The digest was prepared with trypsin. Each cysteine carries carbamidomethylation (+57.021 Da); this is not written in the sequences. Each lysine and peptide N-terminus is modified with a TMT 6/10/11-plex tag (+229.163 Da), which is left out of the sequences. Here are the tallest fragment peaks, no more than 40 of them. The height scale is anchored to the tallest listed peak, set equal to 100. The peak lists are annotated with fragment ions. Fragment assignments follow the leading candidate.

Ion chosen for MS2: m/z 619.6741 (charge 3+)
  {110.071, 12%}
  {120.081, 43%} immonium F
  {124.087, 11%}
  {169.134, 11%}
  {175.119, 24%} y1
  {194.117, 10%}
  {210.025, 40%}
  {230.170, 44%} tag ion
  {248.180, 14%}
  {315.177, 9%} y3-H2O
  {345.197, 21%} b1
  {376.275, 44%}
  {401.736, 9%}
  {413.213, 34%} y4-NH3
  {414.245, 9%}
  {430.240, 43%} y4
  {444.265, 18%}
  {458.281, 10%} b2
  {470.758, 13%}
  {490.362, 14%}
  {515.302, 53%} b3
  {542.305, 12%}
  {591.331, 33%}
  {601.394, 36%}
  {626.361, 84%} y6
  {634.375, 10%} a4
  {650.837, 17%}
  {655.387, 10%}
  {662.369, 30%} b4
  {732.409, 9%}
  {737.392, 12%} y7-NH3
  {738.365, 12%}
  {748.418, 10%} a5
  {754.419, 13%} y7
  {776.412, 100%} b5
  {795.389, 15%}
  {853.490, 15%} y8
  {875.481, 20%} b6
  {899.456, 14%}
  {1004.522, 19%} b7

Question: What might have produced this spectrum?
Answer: DLGFNVEVQPVPGTR (firm)

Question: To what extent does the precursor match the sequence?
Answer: Using the theoretical m/z of 619.6738, one obtains an error of +0.5 ppm.

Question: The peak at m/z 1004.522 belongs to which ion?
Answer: m/z 1004.522 is b7: the first 7 residues (DLGFNVE), charge 1+.

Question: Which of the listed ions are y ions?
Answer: y1, y4, y6, y7 and y8.

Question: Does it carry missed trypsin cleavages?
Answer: There are none.